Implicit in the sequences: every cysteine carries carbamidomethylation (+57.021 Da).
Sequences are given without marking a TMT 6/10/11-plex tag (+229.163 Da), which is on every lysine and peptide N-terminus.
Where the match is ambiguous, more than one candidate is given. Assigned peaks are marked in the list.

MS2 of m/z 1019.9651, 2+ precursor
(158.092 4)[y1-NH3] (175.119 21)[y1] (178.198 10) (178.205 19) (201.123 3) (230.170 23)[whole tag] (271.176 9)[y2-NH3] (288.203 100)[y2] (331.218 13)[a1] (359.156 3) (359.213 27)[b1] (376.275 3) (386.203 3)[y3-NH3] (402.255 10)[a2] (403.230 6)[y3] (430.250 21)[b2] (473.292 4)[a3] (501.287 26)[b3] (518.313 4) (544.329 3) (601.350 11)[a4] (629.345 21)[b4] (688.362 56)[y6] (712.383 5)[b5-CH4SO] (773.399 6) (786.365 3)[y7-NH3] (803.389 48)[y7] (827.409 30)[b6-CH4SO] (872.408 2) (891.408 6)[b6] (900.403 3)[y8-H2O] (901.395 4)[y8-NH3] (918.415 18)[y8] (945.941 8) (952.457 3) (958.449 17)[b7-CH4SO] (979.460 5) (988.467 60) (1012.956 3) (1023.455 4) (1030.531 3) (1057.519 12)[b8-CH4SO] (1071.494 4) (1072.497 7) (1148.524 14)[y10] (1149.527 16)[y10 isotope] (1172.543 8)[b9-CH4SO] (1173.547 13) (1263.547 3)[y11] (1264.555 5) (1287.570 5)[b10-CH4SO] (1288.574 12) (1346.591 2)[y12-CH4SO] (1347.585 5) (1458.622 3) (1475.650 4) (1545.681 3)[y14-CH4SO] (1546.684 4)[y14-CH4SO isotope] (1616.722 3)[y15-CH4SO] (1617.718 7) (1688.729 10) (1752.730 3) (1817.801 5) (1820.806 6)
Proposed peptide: EAAQM(ox)DMVN(deam)DGVEDLR
Est. probability: 0.99
Theoretical neutral mass: 2037.9186 Da; Mass error: -1.5 ppm; Explained intensity: 72%; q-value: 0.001; Neutral mass: 2037.916 Da

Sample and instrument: Species: Mus musculus. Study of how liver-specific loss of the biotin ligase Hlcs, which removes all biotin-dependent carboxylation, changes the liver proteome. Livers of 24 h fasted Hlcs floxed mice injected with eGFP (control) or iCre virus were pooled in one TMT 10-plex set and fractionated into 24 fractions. Conditions of this sample: run type: fraction series; material: liver; genotype: Hlcs floxed; time: 24 h fasted; tmt mix: eGFP-injected control and iCre-injected Hlcs liver knockout; fraction: 21. Protease for the digest: trypsin. Instrument = Orbitrap Fusion Lumos; fragmentation = HCD.